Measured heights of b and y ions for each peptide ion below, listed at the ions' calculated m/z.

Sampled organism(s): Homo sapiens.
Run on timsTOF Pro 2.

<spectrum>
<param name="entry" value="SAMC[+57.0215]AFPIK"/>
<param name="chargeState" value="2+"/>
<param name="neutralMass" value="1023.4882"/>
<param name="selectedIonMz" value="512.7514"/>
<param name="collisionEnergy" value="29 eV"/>
<mz>357.250 504.318 575.355 668.253 735.386 866.426 937.463</mz>
<intensity>848 450 854 517 722 1000 483</intensity>
<ann>"y3" "y4" "y5" "b6" "y6" "y7" "y8"</ann>
</spectrum>

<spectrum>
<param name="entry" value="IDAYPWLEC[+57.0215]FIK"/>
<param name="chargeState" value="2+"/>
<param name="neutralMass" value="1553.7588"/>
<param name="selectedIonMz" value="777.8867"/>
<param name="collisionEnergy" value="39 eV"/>
<mz>300.155 567.296 746.351 809.423 995.502 1092.555</mz>
<intensity>982 1000 395 474 886 237</intensity>
<ann>"b3" "y4" "b6" "y6" "y7" "y8"</ann>
</spectrum>

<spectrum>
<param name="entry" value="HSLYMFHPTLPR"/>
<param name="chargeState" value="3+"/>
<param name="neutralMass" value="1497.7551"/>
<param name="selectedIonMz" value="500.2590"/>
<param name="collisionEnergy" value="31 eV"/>
<mz>338.182 385.256 458.710 486.303 499.766 501.246 583.356 632.286 720.415 779.354 867.484 998.524 1161.587</mz>
<intensity>321 352 617 146 477 390 1000 401 199 345 477 63 209</intensity>
<ann>"b3" "y3" "b7(2+)" "y4" "y8(2+)" "b4" "y5" "b5" "y6" "b6" "y7" "y8" "y9"</ann>
</spectrum>

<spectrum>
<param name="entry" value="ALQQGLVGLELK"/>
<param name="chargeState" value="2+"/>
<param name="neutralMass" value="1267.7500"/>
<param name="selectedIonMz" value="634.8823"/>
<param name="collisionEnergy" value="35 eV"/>
<mz>313.187 389.239 441.246 498.267 502.324 559.345 611.351 658.413 767.441 771.497 828.519 956.578 1009.568 1084.636 1197.720</mz>
<intensity>121 166 36 161 319 502 158 665 129 171 1000 271 76 87 53</intensity>
<ann>"b3" "y3" "b4" "b5" "y4" "y5" "b6" "y6" "b8" "y7" "y8" "y9" "b10" "y10" "y11"</ann>
</spectrum>

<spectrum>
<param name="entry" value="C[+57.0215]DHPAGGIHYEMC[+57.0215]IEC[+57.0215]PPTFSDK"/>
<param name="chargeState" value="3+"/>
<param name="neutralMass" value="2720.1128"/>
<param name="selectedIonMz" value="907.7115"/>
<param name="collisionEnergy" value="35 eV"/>
<mz>473.203 496.240 684.777 694.341 764.792 791.393 808.341 821.334 885.855 945.400 951.424 1014.397 1155.005 1193.551</mz>
<intensity>798 568 1000 410 705 360 633 842 957 460 698 446 684 446</intensity>
<ann>"b9(2+)" "y4" "b12(2+)" "y6" "b13(2+)" "y7" "b8" "b14(2+)" "b15(2+)" "b9" "y8" "b17(2+)" "y20(2+)" "y10"</ann>
</spectrum>

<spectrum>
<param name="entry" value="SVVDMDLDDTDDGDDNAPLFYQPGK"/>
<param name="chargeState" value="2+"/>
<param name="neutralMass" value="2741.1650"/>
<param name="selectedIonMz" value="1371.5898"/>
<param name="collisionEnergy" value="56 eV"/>
<mz>301.187 401.203 429.246 532.244 592.309 647.271 739.377 760.355 875.382 949.514 990.408 1020.551 1206.483 1249.621 1421.670 1536.697 1651.724</mz>
<intensity>947 977 1000 977 573 817 931 176 420 779 656 76 321 252 550 351 794</intensity>
<ann>"y3" "b4" "y4" "b5" "y5" "b6" "y6" "b7" "b8" "y8" "b9" "y9" "b11" "y11" "y13" "y14" "y15"</ann>
</spectrum>

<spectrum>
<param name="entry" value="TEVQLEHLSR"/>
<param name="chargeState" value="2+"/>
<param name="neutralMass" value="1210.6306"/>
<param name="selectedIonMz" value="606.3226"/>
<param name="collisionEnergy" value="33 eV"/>
<mz>262.151 512.294 641.337 754.421 882.479 981.548 1037.526 1110.590</mz>
<intensity>1000 426 868 899 992 984 628 698</intensity>
<ann>"y2" "y4" "y5" "y6" "y7" "y8" "b9" "y9"</ann>
</spectrum>

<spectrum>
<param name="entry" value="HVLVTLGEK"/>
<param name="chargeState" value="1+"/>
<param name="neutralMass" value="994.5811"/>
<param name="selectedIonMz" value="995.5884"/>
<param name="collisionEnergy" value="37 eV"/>
<mz>333.177 350.219 446.261 449.287 547.309 550.335 646.377 663.419 720.440 759.461 849.483</mz>
<intensity>312 417 1000 453 318 766 464 328 448 505 323</intensity>
<ann>"y3" "b3" "y4" "b4" "y5" "b5" "y6" "b6" "b7" "y7" "b8"</ann>
</spectrum>

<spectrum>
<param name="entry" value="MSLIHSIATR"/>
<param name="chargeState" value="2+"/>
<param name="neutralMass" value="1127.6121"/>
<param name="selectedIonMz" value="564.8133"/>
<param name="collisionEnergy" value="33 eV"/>
<mz>219.080 332.164 547.320 684.379 797.463 910.547 954.508 997.579</mz>
<intensity>380 486 1000 637 927 604 536 933</intensity>
<ann>"b2" "b3" "y5" "y6" "y7" "y8" "b9" "y9"</ann>
</spectrum>

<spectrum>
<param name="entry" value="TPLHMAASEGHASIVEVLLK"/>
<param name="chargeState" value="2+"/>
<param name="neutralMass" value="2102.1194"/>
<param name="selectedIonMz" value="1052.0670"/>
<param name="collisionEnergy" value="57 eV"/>
<mz>373.281 449.251 472.349 580.291 601.392 651.328 700.460 722.365 809.397 900.576 1132.520 1203.557</mz>
<intensity>503 826 684 342 568 555 478 1000 478 329 942 142</intensity>
<ann>"y3" "b4" "y4" "b5" "y5" "b6" "y6" "b7" "b8" "y8" "b11" "b12"</ann>
</spectrum>